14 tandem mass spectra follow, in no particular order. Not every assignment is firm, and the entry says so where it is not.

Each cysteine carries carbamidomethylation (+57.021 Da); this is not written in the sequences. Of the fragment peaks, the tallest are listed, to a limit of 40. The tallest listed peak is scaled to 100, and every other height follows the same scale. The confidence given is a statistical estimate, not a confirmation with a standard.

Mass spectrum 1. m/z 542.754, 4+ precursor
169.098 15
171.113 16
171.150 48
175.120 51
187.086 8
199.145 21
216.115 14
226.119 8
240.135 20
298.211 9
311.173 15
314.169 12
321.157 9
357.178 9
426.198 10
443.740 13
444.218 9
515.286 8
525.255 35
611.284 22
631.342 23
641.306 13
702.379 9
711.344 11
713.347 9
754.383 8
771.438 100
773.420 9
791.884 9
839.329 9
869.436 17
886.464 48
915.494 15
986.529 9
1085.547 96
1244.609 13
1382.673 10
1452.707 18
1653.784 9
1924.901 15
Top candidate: GWGNTAEAHHVCRPHPEGR
How sure: 60%
Peak assignments: 175.120 = y(1); 1244.609 = y(10); 1452.707 = y(12); 1924.901 = y(17); 216.115 = a(2)

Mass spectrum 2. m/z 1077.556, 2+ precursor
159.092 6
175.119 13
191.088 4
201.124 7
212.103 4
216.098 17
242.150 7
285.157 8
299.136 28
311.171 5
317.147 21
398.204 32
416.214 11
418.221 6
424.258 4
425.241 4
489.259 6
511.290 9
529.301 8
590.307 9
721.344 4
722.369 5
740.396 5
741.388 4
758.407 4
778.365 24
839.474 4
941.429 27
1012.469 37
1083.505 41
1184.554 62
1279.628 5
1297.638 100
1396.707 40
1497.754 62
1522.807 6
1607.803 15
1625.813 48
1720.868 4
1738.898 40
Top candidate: SQTVLQTVLTAAYGMTAGWR
How sure: 99%
Modifications: none
Theoretical neutral mass: 2153.0939 Da
Peak assignments: 175.119 = y(1); 418.221 = y(3); 489.259 = y(4); 590.307 = y(5); 721.344 = y(6); 778.365 = y(7); 941.429 = y(8); 1012.469 = y(9); 1083.505 = y(10); 1184.554 = y(11); 1297.638 = y(12); 1396.707 = y(13); 1497.754 = y(14); 1625.813 = y(15); 1738.898 = y(16); 216.098 = b(2); 317.147 = b(3); 416.214 = b(4); 529.301 = b(5); 758.407 = b(7); 1279.628 = y(12)-H2O; 1607.803 = y(15)-H2O; 299.136 = b(3)-H2O; 398.204 = b(4)-H2O; 511.290 = b(5)-H2O; 740.396 = b(7)-H2O; 201.124 = internal-TV; 242.150 = internal-LQ; 159.092 = immonium W

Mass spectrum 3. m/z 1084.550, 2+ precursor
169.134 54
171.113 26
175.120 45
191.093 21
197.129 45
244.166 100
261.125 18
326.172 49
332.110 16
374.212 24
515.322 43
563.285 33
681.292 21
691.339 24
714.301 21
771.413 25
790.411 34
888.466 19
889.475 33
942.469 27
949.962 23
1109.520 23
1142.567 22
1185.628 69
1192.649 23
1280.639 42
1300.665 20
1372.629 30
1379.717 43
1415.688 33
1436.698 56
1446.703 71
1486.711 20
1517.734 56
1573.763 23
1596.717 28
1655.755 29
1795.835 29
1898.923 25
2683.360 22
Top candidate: GLVPVESADDGPAAVVQGFDPK
How sure: 99%
Modifications: none
Theoretical neutral mass: 2167.0797 Da
Peak assignments: 244.166 = y(2); 563.285 = y(5); 691.339 = y(6); 790.411 = y(7); 889.475 = y(8); 1185.628 = y(12); 1300.665 = y(13); 1415.688 = y(14); 1486.711 = y(15); 1573.763 = y(16); 1898.923 = y(19); 949.962 = y(19) 2+; 171.113 = b(2); 326.172 = internal-PVE

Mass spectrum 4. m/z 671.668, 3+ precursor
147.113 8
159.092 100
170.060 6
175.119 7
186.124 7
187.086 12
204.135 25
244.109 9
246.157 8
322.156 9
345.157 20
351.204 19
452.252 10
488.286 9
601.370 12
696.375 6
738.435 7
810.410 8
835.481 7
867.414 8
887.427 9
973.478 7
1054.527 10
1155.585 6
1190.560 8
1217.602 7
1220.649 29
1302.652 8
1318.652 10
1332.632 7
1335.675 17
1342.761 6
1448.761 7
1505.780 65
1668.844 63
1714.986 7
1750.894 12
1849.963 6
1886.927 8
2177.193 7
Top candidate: TGWYGIDGVRPDLMTFGK
How sure: 99%
Modifications: none
Theoretical neutral mass: 2011.9826 Da
Peak assignments: 147.113 = y(1); 204.135 = y(2); 351.204 = y(3); 452.252 = y(4); 696.375 = y(6); 1220.649 = y(11); 1335.675 = y(12); 1448.761 = y(13); 1505.780 = y(14); 1668.844 = y(15); 345.157 = b(3); 186.124 = y(2)-H2O; 1318.652 = y(12)-NH3; 244.109 = internal-GW; 159.092 = immonium W

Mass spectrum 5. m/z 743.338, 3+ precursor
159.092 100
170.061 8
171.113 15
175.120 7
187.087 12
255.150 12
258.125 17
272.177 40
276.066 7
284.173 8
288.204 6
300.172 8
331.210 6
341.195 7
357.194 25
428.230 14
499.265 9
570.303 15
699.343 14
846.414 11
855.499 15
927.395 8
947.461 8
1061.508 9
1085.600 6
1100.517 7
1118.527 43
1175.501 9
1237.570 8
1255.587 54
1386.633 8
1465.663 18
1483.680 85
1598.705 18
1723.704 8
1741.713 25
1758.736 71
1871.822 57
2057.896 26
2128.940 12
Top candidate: VAWICDPMHGNTFEAASGHK
How sure: 99%
Modifications: only the fixed ones
Theoretical neutral mass: 2226.9939 Da
Peak assignments: 284.173 = y(2); 341.195 = y(3); 428.230 = y(4); 499.265 = y(5); 570.303 = y(6); 699.343 = y(7); 846.414 = y(8); 947.461 = y(9); 1061.508 = y(10); 1118.527 = y(11); 1255.587 = y(12); 1386.633 = y(13); 1483.680 = y(14); 1598.705 = y(15); 1758.736 = y(16); 1871.822 = y(17); 2057.896 = y(18); 2128.940 = y(19); 171.113 = b(2); 357.194 = b(3); 1100.517 = y(11)-H2O; 1237.570 = y(12)-H2O; 1465.663 = y(14)-H2O; 1741.713 = y(16)-NH3; 258.125 = internal-AW; 272.177 = internal-WI-CO; 276.066 = internal-CD; 300.172 = internal-WI; 159.092 = immonium W

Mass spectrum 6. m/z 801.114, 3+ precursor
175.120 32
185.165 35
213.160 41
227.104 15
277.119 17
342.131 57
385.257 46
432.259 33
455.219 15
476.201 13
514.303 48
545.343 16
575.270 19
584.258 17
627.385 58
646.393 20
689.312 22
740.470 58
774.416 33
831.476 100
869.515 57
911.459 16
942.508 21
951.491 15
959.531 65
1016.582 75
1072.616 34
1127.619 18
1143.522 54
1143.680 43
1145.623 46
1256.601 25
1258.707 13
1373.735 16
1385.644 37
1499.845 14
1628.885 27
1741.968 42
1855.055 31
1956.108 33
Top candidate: LVVSEGTLTGTTVALQGQTISLGR
How sure: 90%
Modifications: none
Theoretical neutral mass: 2400.3224 Da
Peak assignments: 175.120 = y(1); 432.259 = y(4); 545.343 = y(5); 646.393 = y(6); 831.476 = y(8); 959.531 = y(9); 1072.616 = y(10); 213.160 = b(2); 942.508 = y(9)-NH3; 185.165 = a(2)

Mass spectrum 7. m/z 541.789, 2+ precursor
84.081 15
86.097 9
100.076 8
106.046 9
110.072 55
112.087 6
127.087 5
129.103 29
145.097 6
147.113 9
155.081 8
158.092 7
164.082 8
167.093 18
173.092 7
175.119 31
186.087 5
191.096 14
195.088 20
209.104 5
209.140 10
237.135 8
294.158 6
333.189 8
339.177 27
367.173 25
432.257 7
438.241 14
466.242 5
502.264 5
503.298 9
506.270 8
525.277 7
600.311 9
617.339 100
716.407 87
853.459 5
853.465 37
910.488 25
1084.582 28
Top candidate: ATGHVNAVTGR
How sure: 99%
Modifications: none
Theoretical neutral mass: 1081.5629 Da
Peak assignments: 175.119 = y(1); 333.189 = y(3); 432.257 = y(4); 503.298 = y(5); 617.339 = y(6); 716.407 = y(7); 853.465 = y(8); 910.488 = y(9); 506.270 = y(10) 2+; 173.092 = b(2); 367.173 = b(4); 466.242 = b(5); 158.092 = y(1)-NH3; 600.311 = y(6)-NH3; 155.081 = b(2)-H2O; 145.097 = a(2); 339.177 = a(4); 167.093 = internal-GH-CO; 186.087 = internal-NA; 195.088 = internal-GH; 209.140 = internal-HV-CO; 237.135 = internal-HV; 294.158 = internal-GHV; 110.072 = immonium H; 112.087 = immonium R-NH3

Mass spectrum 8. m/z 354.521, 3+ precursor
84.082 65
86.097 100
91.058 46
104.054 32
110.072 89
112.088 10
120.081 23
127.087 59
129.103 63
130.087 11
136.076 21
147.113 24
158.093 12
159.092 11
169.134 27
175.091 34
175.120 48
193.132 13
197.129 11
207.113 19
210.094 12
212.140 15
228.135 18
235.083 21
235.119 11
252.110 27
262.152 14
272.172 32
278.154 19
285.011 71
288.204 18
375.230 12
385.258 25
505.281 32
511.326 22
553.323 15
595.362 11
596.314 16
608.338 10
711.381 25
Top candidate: VNHPDNPLR
How sure: 99%
Modifications: none
Theoretical neutral mass: 1060.5414 Da
Peak assignments: 175.120 = y(1); 288.204 = y(2); 385.258 = y(3); 193.132 = y(3) 2+; 711.381 = y(6); 158.093 = y(1)-NH3; 596.314 = y(5)-H2O; 86.097 = immonium L/I; 110.072 = immonium H; 112.088 = immonium R-NH3

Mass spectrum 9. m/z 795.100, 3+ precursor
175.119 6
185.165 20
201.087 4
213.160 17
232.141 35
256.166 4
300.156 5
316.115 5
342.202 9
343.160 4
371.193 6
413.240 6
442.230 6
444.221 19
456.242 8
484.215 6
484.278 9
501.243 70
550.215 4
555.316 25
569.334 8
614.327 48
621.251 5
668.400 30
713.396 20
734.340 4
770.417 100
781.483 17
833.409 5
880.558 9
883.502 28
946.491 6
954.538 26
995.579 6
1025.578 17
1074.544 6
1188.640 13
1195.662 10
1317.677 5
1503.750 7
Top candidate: IVEAAALLVDAEYAALGVIGPDGR
How sure: 99%
Modifications: none
Theoretical neutral mass: 2382.2795 Da
Peak assignments: 175.119 = y(1); 232.141 = y(2); 444.221 = y(4); 501.243 = y(5); 614.327 = y(6); 713.396 = y(7); 770.417 = y(8); 883.502 = y(9); 954.538 = y(10); 1025.578 = y(11); 1188.640 = y(12); 1317.677 = y(13); 1503.750 = y(15); 213.160 = b(2); 342.202 = b(3); 413.240 = b(4); 484.278 = b(5); 555.316 = b(6); 668.400 = b(7); 781.483 = b(8); 880.558 = b(9); 995.579 = b(10); 1195.662 = b(12); 484.215 = y(5)-NH3; 185.165 = a(2); 201.087 = internal-EA; 256.166 = internal-AAL; 300.156 = internal-VEA; 316.115 = internal-DAE; 343.160 = internal-EAAA; 371.193 = internal-VEAA

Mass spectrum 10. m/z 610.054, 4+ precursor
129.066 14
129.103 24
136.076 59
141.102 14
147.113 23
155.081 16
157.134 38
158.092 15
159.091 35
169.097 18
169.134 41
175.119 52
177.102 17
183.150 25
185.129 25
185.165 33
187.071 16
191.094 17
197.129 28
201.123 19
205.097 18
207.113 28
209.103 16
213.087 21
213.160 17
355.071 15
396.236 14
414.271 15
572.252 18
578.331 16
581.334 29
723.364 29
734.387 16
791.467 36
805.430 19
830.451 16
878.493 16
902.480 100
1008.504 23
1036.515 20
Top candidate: AHAEYPDAPVWAGELYLELHR
How sure: 90%
Modifications: none
Theoretical neutral mass: 2436.1862 Da
Peak assignments: 175.119 = y(1); 830.451 = y(6); 209.103 = b(2); 205.097 = b(4) 2+; 572.252 = b(5); 158.092 = y(1)-NH3; 734.387 = y(12)-H2O 2+; 191.094 = b(2)-H2O; 136.076 = immonium Y; 159.091 = immonium W

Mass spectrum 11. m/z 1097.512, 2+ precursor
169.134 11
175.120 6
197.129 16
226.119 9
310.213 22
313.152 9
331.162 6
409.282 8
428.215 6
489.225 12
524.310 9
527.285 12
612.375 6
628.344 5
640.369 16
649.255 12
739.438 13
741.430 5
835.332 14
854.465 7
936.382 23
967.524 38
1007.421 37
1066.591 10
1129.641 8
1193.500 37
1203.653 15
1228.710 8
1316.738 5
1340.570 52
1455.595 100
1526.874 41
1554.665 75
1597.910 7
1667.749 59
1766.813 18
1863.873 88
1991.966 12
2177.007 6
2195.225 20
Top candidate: SDKPVLVDFWATWCGPCR
How sure: 99%
Modifications: only the fixed ones
Theoretical neutral mass: 2193.0136 Da
Peak assignments: 175.120 = y(1); 489.225 = y(4); 649.255 = y(5); 835.332 = y(6); 936.382 = y(7); 1007.421 = y(8); 1193.500 = y(9); 1340.570 = y(10); 1455.595 = y(11); 1554.665 = y(12); 1667.749 = y(13); 1766.813 = y(14); 1863.873 = y(15); 1991.966 = y(16); 331.162 = b(3); 428.215 = b(4); 527.285 = b(5); 640.369 = b(6); 739.438 = b(7); 854.465 = b(8); 313.152 = b(3)-H2O; 612.375 = a(6); 169.134 = internal-PV-CO; 197.129 = internal-PV; 310.213 = internal-PVL; 409.282 = internal-PVLV; 524.310 = internal-PVLVD

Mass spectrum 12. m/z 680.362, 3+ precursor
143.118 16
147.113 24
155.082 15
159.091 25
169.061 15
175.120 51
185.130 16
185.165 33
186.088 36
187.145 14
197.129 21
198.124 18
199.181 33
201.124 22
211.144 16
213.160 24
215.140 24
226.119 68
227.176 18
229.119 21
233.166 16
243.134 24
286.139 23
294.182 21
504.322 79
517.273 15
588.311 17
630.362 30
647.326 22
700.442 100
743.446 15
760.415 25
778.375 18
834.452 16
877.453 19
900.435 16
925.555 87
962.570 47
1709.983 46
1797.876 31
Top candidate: EAEEELGVSGLPQPVPLFK
How sure: 90%
Modifications: none
Theoretical neutral mass: 2038.0623 Da
Peak assignments: 147.113 = y(1); 294.182 = y(2); 504.322 = y(4); 700.442 = y(6); 925.555 = y(8)

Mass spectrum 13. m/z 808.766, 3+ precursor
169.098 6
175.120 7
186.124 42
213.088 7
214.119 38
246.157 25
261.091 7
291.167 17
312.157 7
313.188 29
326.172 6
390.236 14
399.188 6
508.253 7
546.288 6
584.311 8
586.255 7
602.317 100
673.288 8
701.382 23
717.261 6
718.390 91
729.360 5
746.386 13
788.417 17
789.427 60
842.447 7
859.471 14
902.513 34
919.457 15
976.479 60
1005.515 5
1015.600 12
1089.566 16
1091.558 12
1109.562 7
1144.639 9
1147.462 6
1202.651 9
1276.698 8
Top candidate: NVVVGNYIYSLLLGMSVPDVSGK
How sure: 99%
Modifications: none
Theoretical neutral mass: 2423.2770 Da
Peak assignments: 291.167 = y(3); 390.236 = y(4); 602.317 = y(6); 701.382 = y(7); 788.417 = y(8); 919.457 = y(9); 976.479 = y(10); 1089.566 = y(11); 1202.651 = y(12); 214.119 = b(2); 313.188 = b(3); 746.386 = b(7); 859.471 = b(8); 1109.562 = b(10); 584.311 = y(6)-H2O; 729.360 = b(7)-NH3; 842.447 = b(8)-NH3; 1005.515 = b(9)-NH3; 1091.558 = b(10)-H2O; 186.124 = a(2); 718.390 = a(7); 213.088 = internal-PD; 312.157 = internal-VPD; 399.188 = internal-SVPD

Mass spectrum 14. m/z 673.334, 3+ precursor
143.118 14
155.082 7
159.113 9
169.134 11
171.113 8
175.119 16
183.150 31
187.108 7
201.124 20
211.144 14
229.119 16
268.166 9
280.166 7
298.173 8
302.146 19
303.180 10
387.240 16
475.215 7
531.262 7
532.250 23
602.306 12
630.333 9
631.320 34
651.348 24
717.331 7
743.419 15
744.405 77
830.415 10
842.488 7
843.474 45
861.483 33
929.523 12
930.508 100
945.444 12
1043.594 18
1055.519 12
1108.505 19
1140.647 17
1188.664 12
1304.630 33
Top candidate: LDLSVDAPVYDIDGFNHK
How sure: 90%
Modifications: none
Theoretical neutral mass: 2016.9793 Da
Peak assignments: 602.306 = y(5); 717.331 = y(6); 830.415 = y(7); 945.444 = y(8); 1108.505 = y(9); 1304.630 = y(11); 229.119 = b(2); 201.124 = a(2)

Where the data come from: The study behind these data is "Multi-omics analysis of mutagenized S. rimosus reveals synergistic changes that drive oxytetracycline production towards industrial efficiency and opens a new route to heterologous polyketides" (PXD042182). The sample derives from Streptomyces rimosus subsp. rimosus. Proteins were cut into peptides with trypsin. Measurements were performed with Q Exactive HF as the instrument. Peaks come from MaxQuant's processed lists, in which most multiply charged fragments are given as 1+.